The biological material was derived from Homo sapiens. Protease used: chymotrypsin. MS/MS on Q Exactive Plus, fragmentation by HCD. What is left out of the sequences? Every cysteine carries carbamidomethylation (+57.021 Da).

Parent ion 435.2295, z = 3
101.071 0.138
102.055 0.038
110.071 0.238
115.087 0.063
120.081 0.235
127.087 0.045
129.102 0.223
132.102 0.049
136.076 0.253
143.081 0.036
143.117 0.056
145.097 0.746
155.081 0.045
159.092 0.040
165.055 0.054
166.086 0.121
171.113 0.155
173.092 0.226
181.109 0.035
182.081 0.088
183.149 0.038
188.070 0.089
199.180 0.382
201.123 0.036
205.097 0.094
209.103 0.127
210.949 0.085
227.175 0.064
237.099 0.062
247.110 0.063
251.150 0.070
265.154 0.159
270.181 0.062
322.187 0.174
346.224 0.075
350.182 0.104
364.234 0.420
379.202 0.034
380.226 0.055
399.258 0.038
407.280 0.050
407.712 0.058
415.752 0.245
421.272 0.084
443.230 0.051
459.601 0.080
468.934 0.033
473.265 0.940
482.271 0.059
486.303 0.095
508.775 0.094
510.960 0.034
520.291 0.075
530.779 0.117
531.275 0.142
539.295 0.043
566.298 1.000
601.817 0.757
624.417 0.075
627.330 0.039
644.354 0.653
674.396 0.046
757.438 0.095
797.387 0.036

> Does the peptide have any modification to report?
None.

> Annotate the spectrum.
205.097  y1+
674.396  y5+
415.752  y6++
473.265  y7++
530.779  y8++
566.298  y9++
601.817  y10++
173.092  b2+
155.081  b2-H2O+
145.097  a2+
115.087  internal-AA-CO
143.081  internal-AA
201.123  internal-TV
159.092  W immonium

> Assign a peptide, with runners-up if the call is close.
TAADDRTVRIW - 99%